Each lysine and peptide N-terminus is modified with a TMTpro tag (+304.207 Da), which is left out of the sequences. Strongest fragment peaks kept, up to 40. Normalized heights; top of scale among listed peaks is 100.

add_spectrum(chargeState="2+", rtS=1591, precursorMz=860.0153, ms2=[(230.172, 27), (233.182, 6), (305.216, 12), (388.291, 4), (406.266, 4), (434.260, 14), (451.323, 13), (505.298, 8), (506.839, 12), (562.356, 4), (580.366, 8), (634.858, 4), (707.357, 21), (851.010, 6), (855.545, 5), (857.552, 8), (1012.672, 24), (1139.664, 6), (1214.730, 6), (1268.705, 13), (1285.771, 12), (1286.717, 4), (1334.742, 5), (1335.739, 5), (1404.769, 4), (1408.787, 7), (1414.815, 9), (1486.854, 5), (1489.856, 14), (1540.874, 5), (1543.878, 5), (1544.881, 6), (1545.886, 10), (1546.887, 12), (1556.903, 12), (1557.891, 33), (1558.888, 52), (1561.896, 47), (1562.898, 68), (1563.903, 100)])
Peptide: EASDKEK
Match confidence: confident
Modified residues: only the fixed ones
Theoretical neutral mass: 1718.0032 Da
Mass error: +7.5 ppm
Backbone bonds with an ion: 5 of 6
Residues the ladder does not order: S3-D4
Marked peaks: y1 451.323, y2 580.366, y3 1012.672, y5 1214.730, y6 1285.771, b1 434.260, b2 505.298, b4 707.357, b5 1139.664, b6 1268.705, b6++ 634.858, y2-H2O 562.356, a1 406.266, parent-H2O++ 851.010, whole tag 305.216

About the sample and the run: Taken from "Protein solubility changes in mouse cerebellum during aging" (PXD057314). In terms of species, the sample is from Mus musculus. Protease: trypsin. The spectra come from Orbitrap Exploris 480, and fragmentation was by HCD.